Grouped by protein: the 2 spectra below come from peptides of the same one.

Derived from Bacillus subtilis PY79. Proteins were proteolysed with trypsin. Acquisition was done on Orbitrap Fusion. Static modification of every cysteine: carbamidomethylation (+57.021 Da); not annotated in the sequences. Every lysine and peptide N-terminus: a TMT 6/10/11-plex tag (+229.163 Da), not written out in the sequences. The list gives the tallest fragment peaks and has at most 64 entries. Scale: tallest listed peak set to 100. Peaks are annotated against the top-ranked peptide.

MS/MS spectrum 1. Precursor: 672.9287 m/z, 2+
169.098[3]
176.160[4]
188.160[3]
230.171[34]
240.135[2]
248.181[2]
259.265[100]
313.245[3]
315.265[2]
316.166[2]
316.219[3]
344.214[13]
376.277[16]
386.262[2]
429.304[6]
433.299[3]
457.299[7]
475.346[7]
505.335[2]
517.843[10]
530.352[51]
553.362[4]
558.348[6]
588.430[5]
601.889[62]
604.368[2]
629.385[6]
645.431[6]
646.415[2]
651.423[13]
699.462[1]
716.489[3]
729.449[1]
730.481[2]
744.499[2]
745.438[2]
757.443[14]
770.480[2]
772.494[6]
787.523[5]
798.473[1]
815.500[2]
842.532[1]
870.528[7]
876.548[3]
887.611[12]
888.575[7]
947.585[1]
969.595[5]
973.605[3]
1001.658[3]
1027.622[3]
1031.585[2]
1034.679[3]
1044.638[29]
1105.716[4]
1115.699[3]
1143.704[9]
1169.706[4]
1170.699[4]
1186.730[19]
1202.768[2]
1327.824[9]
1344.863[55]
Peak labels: 376.277 y1, 475.346 y2, 588.430 y3, 716.489 y4, 787.523 y5, 888.575 y6, 1001.658 y7, 344.214 b1, 457.299 b2, 558.348 b3, 629.385 b4, 757.443 b5, 870.528 b6, 969.595 b7, 699.462 y4-17, 316.219 a1, 429.304 a2, 530.352 a3, 729.449 a5, 842.532 a6, 1344.863 prec, 230.171 tag ion
Peptide call: NITAQIVK, 0.90

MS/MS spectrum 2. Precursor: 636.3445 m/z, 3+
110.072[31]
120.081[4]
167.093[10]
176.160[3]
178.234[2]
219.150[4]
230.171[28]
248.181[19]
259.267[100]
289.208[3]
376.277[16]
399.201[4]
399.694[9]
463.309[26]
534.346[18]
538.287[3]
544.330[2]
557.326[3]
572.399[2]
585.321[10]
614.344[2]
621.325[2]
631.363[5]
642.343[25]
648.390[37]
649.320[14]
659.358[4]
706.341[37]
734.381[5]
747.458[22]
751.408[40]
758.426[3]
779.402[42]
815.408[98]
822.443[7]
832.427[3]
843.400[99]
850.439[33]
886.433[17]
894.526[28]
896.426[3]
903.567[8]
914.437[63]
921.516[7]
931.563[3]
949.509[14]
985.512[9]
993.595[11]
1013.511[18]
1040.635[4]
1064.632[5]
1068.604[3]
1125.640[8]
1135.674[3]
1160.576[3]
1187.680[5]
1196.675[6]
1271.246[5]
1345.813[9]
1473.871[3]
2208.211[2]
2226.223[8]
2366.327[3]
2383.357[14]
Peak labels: 376.277 y1, 463.309 y2, 534.346 y3, 648.390 y4, 747.458 y5, 894.526 y6, 993.595 y7, 1064.632 y8, 649.320 b4, 706.341 b5, 843.400 b6, 914.437 b7, 1013.511 b8, 1160.576 b9, 631.363 y4-17, 585.321 b4-64, 642.343 b5-64, 779.402 b6-64, 850.439 b7-64, 896.426 b7-18, 949.509 b8-64, 621.325 b10-18^2, 289.208 a1, 815.408 a6, 985.512 a8, 110.072 imm. H, 120.081 imm. F, 230.171 tag ion
Peptide call: SM(+15.99)GQGHAVFVNASK, 0.99

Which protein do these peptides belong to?
High-affinity zinc uptake system protein ZnuA (znuA, O34966).

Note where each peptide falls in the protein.
SMGQGHAVFVNASK (106-119), NITAQIVK (162-169).

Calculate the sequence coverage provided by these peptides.
22 of 319 residues, which is 7%.